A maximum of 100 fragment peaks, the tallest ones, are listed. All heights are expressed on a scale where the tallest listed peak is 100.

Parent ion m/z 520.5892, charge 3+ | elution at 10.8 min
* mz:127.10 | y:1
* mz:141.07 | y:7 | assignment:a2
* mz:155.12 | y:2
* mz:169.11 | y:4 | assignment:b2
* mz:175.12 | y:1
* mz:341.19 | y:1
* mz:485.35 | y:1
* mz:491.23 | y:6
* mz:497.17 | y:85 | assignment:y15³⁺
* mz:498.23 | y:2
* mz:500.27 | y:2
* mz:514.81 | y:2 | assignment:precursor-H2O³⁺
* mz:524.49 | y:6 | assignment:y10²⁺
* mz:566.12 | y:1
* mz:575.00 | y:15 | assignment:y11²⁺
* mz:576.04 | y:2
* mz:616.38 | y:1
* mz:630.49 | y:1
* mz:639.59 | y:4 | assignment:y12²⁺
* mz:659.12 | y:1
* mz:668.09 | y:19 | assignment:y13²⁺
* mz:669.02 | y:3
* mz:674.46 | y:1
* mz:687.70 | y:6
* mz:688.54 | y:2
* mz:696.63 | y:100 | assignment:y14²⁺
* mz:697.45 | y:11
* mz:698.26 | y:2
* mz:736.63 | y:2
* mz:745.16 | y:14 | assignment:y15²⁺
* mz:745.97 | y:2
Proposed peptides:
- APGGETGQQTGTSGRR - almost certain, 99%
Modified residues: none
Molecular formula: C60H102N24O25
Precursor mass error: +0.6 ppm
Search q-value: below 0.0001
Measured neutral mass: 1558.746 Da

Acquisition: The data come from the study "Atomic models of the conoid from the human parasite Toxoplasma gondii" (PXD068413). Sample: Toxoplasma gondii. Cleavage enzyme: trypsin. Data acquired on Orbitrap Eclipse. The fragment scans are low resolution (about ±0.5 m/z).